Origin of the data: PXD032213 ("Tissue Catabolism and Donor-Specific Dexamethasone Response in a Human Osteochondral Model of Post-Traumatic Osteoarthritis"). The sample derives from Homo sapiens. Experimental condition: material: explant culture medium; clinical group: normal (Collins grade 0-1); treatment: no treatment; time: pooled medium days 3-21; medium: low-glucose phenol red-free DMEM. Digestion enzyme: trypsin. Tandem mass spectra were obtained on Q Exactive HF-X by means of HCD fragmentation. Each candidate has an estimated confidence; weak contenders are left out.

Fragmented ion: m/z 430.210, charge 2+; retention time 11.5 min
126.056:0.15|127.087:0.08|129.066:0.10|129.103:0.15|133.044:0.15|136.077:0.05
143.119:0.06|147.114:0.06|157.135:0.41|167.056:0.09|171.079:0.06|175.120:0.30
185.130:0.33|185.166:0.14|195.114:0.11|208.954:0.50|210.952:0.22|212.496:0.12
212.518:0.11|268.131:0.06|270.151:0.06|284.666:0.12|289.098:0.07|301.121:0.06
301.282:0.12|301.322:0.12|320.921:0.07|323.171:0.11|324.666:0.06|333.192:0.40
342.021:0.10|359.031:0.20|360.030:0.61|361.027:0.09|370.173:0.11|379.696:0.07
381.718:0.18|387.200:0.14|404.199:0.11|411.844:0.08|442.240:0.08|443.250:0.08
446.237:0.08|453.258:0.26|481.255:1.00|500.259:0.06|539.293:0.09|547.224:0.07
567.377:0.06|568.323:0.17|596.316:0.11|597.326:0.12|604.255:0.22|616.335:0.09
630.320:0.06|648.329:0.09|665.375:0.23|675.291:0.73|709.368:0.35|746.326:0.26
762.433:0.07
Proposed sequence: LAAGC[+57.0215]PDR
Probability: 99%
Modified residues: carbamidomethylation on C5; Elemental formula: C34H58N12O12S; Theoretical neutral mass: 858.4018 Da; Share of listed intensity explained: 26%; Bonds covered: 5 of 7; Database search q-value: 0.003; Species: Homo sapiens; Measured neutral mass: 858.405 Da
Labelled peaks:
675.291 y6
157.135 a2
185.130 b2
175.120 y1
746.326 y7
604.255 y5
133.044 immonium C(cam)
387.200 y3
370.173 y3-17
289.098 internal AGC[+57.0215]